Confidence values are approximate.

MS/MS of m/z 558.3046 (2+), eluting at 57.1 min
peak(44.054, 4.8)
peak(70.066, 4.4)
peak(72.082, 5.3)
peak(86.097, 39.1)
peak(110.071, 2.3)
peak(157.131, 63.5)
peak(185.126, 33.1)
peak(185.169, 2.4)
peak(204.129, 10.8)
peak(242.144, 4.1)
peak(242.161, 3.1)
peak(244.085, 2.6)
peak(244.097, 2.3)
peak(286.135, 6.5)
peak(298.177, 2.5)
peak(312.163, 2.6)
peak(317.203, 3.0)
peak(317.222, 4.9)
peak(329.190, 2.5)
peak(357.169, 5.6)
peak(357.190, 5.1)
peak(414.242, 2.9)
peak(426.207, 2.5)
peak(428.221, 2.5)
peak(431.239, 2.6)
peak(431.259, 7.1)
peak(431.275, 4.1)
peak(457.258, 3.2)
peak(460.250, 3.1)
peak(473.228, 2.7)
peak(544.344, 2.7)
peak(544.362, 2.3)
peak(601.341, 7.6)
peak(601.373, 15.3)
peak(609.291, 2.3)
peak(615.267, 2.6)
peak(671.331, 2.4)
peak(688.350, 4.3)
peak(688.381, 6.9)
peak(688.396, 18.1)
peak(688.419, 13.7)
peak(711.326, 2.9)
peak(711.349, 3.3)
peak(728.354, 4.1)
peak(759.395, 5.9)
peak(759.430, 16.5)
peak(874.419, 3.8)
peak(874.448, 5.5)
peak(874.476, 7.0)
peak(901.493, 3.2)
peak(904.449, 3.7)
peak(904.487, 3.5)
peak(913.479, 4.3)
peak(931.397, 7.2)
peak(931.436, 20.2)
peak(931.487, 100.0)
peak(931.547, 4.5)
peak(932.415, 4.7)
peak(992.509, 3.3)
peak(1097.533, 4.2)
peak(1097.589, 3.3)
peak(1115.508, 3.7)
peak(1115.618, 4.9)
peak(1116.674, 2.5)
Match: ALGDASGLNIGK
ID confidence: 0.99
Not ruled out: none
Molecular formula: C47H82N14O17; Mass error: -3.2 ppm; Intensity explained: 64%; Bonds covered: 9 of 11; Protein match: Aminopeptidase (Lreu_1883, A5VMP6); Taxon: Limosilactobacillus reuteri; Stretches of unproven order: A1-L2, G11-K12
Annotated peaks:
peak(44.054, 4.8) <unassigned>
peak(70.066, 4.4) <unassigned>
peak(72.082, 5.3) <unassigned>
peak(86.097, 39.1) <imm L/I>
peak(110.071, 2.3) <unassigned>
peak(157.131, 63.5) <a(2)>
peak(185.126, 33.1) <b(2)>
peak(185.169, 2.4) <unassigned>
peak(204.129, 10.8) <y(2)>
peak(242.144, 4.1) <b(3)>
peak(242.161, 3.1) <unassigned>
peak(244.085, 2.6) <unassigned>
peak(244.097, 2.3) <int(GDA)>
peak(286.135, 6.5) <int(LGD)>
peak(298.177, 2.5) <unassigned>
peak(312.163, 2.6) <unassigned>
peak(317.203, 3.0) <unassigned>
peak(317.222, 4.9) <y(3)>
peak(329.190, 2.5) <unassigned>
peak(357.169, 5.6) <b(4)>
peak(357.190, 5.1) <unassigned>
peak(414.242, 2.9) <y(4)-NH3>
peak(426.207, 2.5) <unassigned>
peak(428.221, 2.5) <b(5)>
peak(431.239, 2.6) <unassigned>
peak(431.259, 7.1) <y(4)>
peak(431.275, 4.1) <unassigned>
peak(457.258, 3.2) <y(10)-H2O^2>
peak(460.250, 3.1) <unassigned>
peak(473.228, 2.7) <unassigned>
peak(544.344, 2.7) <y(5)>
peak(544.362, 2.3) <unassigned>
peak(601.341, 7.6) <unassigned>
peak(601.373, 15.3) <y(6)>
peak(609.291, 2.3) <unassigned>
peak(615.267, 2.6) <unassigned>
peak(671.331, 2.4) <unassigned>
peak(688.350, 4.3) <unassigned>
peak(688.381, 6.9) <unassigned>
peak(688.396, 18.1) <y(7)>
peak(688.419, 13.7) <unassigned>
peak(711.326, 2.9) <unassigned>
peak(711.349, 3.3) <unassigned>
peak(728.354, 4.1) <unassigned>
peak(759.395, 5.9) <unassigned>
peak(759.430, 16.5) <y(8)>
peak(874.419, 3.8) <unassigned>
peak(874.448, 5.5) <unassigned>
peak(874.476, 7.0) <y(9)>
peak(901.493, 3.2) <unassigned>
peak(904.449, 3.7) <unassigned>
peak(904.487, 3.5) <unassigned>
peak(913.479, 4.3) <y(10)-H2O>
peak(931.397, 7.2) <unassigned>
peak(931.436, 20.2) <unassigned>
peak(931.487, 100.0) <y(10)>
peak(931.547, 4.5) <unassigned>
peak(932.415, 4.7) <unassigned>
peak(992.509, 3.3) <unassigned>
peak(1097.533, 4.2) <unassigned>
peak(1097.589, 3.3) <unassigned>
peak(1115.508, 3.7) <unassigned>
peak(1115.618, 4.9) <unassigned>
peak(1116.674, 2.5) <unassigned>

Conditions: Sample details: organism: Lactobacillus reuteri; strain: ATCC 23272; material: cell pellet; time: 60 h growth; medium: MRS broth, anaerobic. Proteins were proteolysed with trypsin. Tandem mass spectra were obtained on TripleTOF 5600.